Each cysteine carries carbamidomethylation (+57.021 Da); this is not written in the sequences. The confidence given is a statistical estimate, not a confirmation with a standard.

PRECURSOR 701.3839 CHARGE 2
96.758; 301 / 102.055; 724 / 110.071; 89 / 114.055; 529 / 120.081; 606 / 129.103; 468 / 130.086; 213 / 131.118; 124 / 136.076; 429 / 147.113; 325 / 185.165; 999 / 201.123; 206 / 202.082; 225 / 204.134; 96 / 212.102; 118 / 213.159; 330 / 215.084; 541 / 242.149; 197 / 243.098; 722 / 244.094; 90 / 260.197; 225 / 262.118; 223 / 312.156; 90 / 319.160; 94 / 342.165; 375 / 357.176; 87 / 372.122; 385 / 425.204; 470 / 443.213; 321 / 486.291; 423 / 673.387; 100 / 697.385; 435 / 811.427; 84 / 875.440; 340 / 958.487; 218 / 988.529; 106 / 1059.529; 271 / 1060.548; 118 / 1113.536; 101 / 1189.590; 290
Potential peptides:
* VLSNLSDLLQDGK - 99%
Monoisotopic mass: 1400.7511 Da
Precursor error: +1.5 ppm
Intensity explained: 26%
Cleavages seen: 7 of 12
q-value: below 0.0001
Protein: Dihydropteridine reductase (TRIADDRAFT_28401, B3S318)
Location: 56-68
Residues the ladder does not order: V1-L2, S3-N4, S6-D7, L8-Q10
Peak annotations: y1-H2O+ = 129.103, y1-NH3+ = 130.086, y1+ = 147.113, a2+ = 185.165, y2+ = 204.134, b2+ = 213.159, y3+ = 319.160, LQD internal = 357.176, y6+ = 673.387, y8+ = 875.440, y9+ = 988.529

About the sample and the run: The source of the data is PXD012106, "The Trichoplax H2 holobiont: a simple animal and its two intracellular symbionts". Sample: Trichoplax sp. H2. FASP digestion of pooled Trichoplax (10 or 30 animals), 0.8-3 ug peptide, nanoLC 75 cm C18 column with 460 min gradient, Q Exactive Plus. The sample: material: whole animals. Digestion enzyme: trypsin. Fragmentation by HCD.